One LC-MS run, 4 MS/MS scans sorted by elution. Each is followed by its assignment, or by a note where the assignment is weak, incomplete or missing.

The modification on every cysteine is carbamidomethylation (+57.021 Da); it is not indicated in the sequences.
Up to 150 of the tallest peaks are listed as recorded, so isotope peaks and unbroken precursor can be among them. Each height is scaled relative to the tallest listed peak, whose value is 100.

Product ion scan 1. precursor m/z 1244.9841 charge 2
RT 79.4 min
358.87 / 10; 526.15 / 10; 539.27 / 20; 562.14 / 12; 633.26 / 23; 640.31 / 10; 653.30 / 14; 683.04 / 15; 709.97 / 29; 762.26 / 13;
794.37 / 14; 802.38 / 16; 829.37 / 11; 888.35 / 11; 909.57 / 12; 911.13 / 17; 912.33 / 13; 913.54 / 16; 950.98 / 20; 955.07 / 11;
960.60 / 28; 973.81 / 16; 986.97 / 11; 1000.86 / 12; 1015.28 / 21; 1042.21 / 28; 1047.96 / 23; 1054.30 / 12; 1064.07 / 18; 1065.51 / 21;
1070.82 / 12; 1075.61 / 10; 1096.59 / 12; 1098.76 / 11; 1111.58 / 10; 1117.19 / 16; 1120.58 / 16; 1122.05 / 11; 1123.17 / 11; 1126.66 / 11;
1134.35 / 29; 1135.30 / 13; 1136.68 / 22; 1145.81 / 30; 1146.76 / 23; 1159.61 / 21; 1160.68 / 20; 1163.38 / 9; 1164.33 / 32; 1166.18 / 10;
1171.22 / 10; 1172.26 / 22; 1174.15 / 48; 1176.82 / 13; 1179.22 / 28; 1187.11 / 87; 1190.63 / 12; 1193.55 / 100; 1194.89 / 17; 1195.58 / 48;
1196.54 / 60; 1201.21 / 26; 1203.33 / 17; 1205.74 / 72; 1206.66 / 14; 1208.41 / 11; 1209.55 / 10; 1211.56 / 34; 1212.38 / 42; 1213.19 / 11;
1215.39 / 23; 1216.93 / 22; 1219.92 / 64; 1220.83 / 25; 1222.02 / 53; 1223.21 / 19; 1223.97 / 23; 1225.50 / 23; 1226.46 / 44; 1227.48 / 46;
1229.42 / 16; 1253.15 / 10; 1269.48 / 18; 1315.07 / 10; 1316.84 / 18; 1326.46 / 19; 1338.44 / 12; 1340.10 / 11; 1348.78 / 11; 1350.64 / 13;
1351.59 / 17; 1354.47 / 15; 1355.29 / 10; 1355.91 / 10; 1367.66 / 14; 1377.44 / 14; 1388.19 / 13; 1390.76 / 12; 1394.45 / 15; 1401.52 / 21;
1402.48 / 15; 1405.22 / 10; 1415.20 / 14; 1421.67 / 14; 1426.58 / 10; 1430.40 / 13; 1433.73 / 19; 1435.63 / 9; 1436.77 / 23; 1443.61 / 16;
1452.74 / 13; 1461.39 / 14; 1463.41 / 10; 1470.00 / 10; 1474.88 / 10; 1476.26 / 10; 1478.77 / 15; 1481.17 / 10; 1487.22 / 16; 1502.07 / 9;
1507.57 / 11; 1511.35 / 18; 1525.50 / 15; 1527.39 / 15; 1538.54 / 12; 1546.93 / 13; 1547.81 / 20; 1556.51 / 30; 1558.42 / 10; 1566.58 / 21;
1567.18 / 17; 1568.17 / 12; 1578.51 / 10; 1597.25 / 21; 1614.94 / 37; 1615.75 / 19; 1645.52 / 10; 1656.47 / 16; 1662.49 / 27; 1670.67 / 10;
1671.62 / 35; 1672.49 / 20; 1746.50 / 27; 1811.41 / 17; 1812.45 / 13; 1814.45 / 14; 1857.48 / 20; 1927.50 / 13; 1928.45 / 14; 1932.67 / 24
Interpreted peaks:
562.14: y6+
633.26: y7+
762.26: y8+
1134.35: y12+
1443.61: y14+
1558.42: y15+
1645.52: y16+
1746.50: y17+
1932.67: y18+
1227.48: b10+
1656.47: b14+
539.27: b5-H2O+
1338.44: b11-NH3+
1394.45: b12-H2O+
1195.58: precursor-H3PO4++
1135.30: y12+ iso1
Candidates, best first:
- DNLTLWTSDT[+79.9663]QGDEAEAGEGGEN (30%)
- DNLTLWTS[+79.9663]DTQGDEAEAGEGGEN (20%)
- DNLTLWT[+79.9663]SDTQGDEAEAGEGGEN (20%)
- DNLT[+79.9663]LWTSDTQGDEAEAGEGGEN (15%)
The site of the modification is ambiguous.

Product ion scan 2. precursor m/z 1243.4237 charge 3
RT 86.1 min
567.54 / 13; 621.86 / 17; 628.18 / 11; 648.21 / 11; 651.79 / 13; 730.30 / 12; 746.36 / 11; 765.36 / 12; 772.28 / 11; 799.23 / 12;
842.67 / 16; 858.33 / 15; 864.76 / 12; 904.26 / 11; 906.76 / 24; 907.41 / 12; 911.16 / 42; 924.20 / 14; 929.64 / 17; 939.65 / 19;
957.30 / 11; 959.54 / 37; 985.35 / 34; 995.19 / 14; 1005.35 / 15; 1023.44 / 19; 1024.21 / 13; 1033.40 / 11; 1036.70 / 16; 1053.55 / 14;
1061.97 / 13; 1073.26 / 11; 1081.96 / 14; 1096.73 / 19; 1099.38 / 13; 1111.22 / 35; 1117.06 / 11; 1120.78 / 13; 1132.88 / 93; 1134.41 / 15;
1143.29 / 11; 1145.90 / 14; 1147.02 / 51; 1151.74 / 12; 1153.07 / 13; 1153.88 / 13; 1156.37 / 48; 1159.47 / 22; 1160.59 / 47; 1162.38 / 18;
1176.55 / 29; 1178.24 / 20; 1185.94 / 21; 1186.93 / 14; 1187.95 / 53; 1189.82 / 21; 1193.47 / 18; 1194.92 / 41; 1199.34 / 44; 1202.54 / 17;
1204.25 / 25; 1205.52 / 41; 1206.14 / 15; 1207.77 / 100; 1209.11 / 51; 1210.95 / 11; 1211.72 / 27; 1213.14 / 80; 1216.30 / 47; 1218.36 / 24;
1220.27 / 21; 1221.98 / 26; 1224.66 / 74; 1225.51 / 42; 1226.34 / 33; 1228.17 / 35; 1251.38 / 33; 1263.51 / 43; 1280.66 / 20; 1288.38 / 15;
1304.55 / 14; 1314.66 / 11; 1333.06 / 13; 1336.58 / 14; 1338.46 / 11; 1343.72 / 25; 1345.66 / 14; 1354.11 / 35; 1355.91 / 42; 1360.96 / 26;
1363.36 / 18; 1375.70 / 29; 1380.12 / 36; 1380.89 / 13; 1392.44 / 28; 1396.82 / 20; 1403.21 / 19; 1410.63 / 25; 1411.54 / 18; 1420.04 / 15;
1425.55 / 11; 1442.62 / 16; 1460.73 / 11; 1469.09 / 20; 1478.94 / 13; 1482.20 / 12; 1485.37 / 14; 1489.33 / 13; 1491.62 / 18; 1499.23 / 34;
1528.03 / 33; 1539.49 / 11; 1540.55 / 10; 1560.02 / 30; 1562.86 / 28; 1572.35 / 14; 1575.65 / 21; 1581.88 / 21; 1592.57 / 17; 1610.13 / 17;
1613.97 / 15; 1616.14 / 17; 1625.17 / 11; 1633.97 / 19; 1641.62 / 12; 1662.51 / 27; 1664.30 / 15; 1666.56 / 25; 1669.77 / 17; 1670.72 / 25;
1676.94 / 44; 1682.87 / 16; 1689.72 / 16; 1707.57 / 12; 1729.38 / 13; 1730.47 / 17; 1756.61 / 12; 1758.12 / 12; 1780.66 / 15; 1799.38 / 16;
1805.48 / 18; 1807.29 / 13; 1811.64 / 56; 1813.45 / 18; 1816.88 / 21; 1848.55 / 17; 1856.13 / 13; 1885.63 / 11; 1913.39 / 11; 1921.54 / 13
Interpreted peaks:
765.36: y6+
1023.44: y8+
1410.63: y11+
1539.49: y12+
1224.66: b20++
1111.22: b19-H3PO4++
1304.55: b22-H3PO4++
1210.95: precursor-H3PO4+++
1411.54: y11+ iso1
1540.55: y12+ iso1
Candidates, best first:
- VYS[+79.9663]LPDGTFS[+79.9663]SEEDEEDEEEEEEEEEEEET (10%)
- VYS[+79.9663]LPDGTFSS[+79.9663]EEDEEDEEEEEEEEEEEET (10%)
- VYS[+79.9663]LPDGT[+79.9663]FSSEEDEEDEEEEEEEEEEEET (10%)
- VYSLPDGT[+79.9663]FS[+79.9663]SEEDEEDEEEEEEEEEEEET (10%)
The site of the modification is ambiguous.

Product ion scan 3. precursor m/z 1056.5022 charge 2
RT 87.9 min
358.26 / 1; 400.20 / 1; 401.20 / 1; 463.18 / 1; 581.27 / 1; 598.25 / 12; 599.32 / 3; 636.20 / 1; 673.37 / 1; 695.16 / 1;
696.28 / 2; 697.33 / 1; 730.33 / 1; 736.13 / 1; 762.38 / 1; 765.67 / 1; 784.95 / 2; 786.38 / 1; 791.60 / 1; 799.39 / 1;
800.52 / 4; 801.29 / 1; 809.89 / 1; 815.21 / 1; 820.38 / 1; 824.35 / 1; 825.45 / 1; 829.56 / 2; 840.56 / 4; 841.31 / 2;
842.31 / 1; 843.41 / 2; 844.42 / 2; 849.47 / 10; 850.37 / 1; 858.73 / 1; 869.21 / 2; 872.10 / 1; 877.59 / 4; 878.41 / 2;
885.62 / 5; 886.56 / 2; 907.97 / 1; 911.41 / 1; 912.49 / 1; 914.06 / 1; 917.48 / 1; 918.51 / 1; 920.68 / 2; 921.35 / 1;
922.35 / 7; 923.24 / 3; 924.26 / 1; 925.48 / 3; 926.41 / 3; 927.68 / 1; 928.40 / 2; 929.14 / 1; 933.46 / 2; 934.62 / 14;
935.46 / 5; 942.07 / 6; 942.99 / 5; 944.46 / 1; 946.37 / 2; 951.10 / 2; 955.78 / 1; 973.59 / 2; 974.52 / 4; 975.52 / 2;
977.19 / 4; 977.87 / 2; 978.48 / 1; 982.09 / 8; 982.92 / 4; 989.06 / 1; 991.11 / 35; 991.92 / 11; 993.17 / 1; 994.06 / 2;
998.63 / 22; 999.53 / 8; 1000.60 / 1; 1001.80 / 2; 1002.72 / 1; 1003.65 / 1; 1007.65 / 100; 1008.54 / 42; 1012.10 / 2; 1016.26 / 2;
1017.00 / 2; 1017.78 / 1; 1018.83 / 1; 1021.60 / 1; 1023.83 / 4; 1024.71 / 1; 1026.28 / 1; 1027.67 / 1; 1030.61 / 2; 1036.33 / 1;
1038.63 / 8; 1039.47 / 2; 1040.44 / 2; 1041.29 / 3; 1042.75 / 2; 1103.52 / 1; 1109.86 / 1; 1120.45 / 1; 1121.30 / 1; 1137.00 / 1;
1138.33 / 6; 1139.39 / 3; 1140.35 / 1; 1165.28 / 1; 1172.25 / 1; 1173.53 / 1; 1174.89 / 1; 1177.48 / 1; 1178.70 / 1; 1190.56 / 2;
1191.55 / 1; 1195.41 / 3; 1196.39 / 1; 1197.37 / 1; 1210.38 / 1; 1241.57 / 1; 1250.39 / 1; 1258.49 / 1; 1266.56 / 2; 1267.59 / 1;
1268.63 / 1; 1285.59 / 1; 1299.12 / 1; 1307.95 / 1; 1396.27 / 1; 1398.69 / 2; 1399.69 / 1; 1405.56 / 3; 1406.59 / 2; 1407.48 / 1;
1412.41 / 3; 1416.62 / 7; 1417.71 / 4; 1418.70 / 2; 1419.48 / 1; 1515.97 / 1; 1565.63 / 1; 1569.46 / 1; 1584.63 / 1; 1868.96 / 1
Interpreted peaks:
974.52: y9+
1190.56: y11+
1416.62: y13+
922.35: b7+
1138.33: b9+
1195.41: b10+
1405.56: b12+
849.47: b14++
934.62: b16++
991.11: b17++
1398.69: y13-H2O+
598.25: b5-H3PO4+
824.35: b7-H3PO4+
911.41: b8-H3PO4+
800.52: b14-H3PO4++
942.07: b17-H3PO4++
1007.65: precursor-H3PO4++
599.32: b5-H3PO4+ iso1
912.49: b8-H3PO4+ iso1
923.24: b7+ iso1
975.52: y9+ iso1
1139.39: b9+ iso1
1191.55: y11+ iso1
1196.39: b10+ iso1
1399.69: y13-H2O+ iso1
1406.59: b12+ iso1
1417.71: y13+ iso1
Candidates, best first:
- S[+79.9663]RRESPESEGPIYEGLIL (90%)
- SRRES[+79.9663]PESEGPIYEGLIL (10%)
The site of the modification is ambiguous.

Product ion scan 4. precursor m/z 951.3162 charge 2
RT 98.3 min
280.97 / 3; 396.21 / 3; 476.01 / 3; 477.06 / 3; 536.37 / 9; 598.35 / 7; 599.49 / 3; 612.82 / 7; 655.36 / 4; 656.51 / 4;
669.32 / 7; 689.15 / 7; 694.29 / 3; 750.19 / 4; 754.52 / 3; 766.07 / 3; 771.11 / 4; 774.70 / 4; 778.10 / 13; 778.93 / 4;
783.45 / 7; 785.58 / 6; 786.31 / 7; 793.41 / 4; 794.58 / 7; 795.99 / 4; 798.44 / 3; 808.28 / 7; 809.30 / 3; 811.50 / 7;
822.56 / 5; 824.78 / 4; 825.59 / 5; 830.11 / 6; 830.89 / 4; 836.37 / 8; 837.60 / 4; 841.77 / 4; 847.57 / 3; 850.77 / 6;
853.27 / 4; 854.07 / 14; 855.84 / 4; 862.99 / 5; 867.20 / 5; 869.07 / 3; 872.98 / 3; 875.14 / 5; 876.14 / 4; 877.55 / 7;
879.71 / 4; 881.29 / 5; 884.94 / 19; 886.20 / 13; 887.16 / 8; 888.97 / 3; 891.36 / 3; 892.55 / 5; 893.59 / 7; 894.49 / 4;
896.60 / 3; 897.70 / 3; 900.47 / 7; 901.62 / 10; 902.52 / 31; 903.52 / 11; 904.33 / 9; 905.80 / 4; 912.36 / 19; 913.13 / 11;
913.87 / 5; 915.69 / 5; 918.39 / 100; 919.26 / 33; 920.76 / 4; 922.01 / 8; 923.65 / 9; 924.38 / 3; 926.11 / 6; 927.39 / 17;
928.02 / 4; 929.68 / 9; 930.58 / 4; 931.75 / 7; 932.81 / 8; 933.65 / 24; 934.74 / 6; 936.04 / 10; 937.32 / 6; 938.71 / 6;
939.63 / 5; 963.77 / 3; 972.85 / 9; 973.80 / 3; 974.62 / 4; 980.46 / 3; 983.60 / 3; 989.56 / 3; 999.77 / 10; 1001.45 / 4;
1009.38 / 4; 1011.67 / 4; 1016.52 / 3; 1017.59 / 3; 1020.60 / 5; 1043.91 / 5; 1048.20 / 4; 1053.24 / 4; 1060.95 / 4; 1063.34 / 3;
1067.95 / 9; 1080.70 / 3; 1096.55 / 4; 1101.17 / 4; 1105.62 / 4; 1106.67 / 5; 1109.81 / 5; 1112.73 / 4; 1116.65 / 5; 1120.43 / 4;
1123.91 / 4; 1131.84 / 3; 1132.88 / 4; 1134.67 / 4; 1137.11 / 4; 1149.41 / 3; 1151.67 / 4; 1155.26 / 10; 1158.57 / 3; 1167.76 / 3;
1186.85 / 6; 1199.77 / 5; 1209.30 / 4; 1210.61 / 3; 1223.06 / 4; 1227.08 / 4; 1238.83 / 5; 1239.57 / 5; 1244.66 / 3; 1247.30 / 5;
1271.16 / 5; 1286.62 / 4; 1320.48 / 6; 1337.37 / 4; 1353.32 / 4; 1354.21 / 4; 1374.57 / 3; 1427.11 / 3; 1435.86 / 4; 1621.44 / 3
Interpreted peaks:
280.97: y2+
598.35: y5+
655.36: y6+
786.31: y7+
901.62: y8+
771.11: b6+
886.20: b7+
1247.30: b10+
1621.44: b14+
1149.41: b10-H3PO4+
1353.32: b12-H3PO4+
902.52: precursor-H3PO4++
599.49: y5+ iso1
887.16: b7+ iso1
Candidates, best first:
- EESEES[+79.9663]DDDMGFGLFD (55%)
- EES[+79.9663]EESDDDMGFGLFD (30%)
The site of the modification is ambiguous.

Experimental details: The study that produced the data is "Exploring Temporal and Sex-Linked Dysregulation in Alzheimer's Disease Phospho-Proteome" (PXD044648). Organism: Mus musculus. Recorded for this sample: material: hippocampus; time: 9 months of age; extract: TiO2-enriched phosphopeptides. The proteins underwent trypsin digestion. Measured on LTQ Orbitrap Elite (CID). Fragment m/z values are accurate only to about 0.5.